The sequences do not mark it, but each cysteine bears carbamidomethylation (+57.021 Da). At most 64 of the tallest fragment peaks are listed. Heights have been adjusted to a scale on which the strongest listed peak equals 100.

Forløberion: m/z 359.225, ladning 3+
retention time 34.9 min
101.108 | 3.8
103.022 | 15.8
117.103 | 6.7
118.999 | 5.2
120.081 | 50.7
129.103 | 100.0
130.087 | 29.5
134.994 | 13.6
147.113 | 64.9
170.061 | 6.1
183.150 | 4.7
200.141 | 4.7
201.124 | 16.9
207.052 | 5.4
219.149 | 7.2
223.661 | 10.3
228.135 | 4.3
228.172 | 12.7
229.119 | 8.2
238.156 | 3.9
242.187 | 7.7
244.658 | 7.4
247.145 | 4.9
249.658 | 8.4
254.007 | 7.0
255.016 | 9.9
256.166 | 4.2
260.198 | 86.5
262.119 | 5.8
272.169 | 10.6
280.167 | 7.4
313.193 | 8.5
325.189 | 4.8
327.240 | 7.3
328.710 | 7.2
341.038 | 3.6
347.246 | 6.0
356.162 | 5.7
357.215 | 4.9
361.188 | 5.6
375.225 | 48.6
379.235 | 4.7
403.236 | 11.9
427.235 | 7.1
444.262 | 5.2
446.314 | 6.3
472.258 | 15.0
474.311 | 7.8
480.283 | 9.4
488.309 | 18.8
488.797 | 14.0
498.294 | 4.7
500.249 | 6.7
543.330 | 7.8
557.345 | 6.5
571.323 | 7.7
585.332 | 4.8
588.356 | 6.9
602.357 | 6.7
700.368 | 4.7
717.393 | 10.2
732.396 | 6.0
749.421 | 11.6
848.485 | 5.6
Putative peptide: VKVFNIDLK (confidence 99%)
Modified residues: none | Monoisotopic mass: 1074.6437 Da | Matched intensity: 71% | Source protein: Gamma-interferon-inducible protein 16 (IFI16, Q16666) | Protein's organism: Homo sapiens | Measured neutral mass: 1074.653 Da
Peak labels:
101.108 | 3.8 Imm-K
103.022 | 15.8 ?
117.103 | 6.7 ?
118.999 | 5.2 ?
120.081 | 50.7 Imm-F
129.103 | 100.0 y1-H2O
130.087 | 29.5 y1-NH3
134.994 | 13.6 ?
147.113 | 64.9 y1
170.061 | 6.1 ?
183.150 | 4.7 ?
200.141 | 4.7 internal-NI-CO
201.124 | 16.9 internal-ID-CO
207.052 | 5.4 ?
219.149 | 7.2 internal-VF-CO
223.661 | 10.3 ?
228.135 | 4.3 internal-NI
228.172 | 12.7 b2
229.119 | 8.2 internal-ID
238.156 | 3.9 ?
242.187 | 7.7 y2-H2O
244.658 | 7.4 y4(2+)
247.145 | 4.9 internal-VF
249.658 | 8.4 ?
254.007 | 7.0 ?
255.016 | 9.9 ?
256.166 | 4.2 ?
260.198 | 86.5 y2
262.119 | 5.8 internal-FN
272.169 | 10.6 ?
280.167 | 7.4 ?
313.193 | 8.5 ?
325.189 | 4.8 ?
327.240 | 7.3 b3
328.710 | 7.2 ?
341.038 | 3.6 ?
347.246 | 6.0 ?
356.162 | 5.7 ?
357.215 | 4.9 y3-H2O
361.188 | 5.6 internal-VFN
375.225 | 48.6 y3
379.235 | 4.7 ?
403.236 | 11.9 ?
427.235 | 7.1 ?
444.262 | 5.2 ?
446.314 | 6.3 a4
472.258 | 15.0 ?
474.311 | 7.8 b4
480.283 | 9.4 y8-NH3(2+)
488.309 | 18.8 y4
488.797 | 14.0 y8(2+)
498.294 | 4.7 ?
500.249 | 6.7 ?
543.330 | 7.8 ?
557.345 | 6.5 ?
571.323 | 7.7 b5-NH3
585.332 | 4.8 y5-NH3
588.356 | 6.9 b5
602.357 | 6.7 y5
700.368 | 4.7 ?
717.393 | 10.2 ?
732.396 | 6.0 y6-NH3
749.421 | 11.6 y6
848.485 | 5.6 y7

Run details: Sample organism: Homo sapiens. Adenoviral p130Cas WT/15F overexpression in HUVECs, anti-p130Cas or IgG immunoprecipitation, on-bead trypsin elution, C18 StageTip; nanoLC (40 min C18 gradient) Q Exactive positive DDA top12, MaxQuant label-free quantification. Experimental condition: strain: HUVEC; material: endothelial cell lysate immunoprecipitate; treatment: VEGF; time: 10 min; extract: control IP (mouse IgG); method: nanoLC-MS/MS Q Exactive, label-free DDA. Proteins were proteolysed with trypsin. Fragmented by HCD.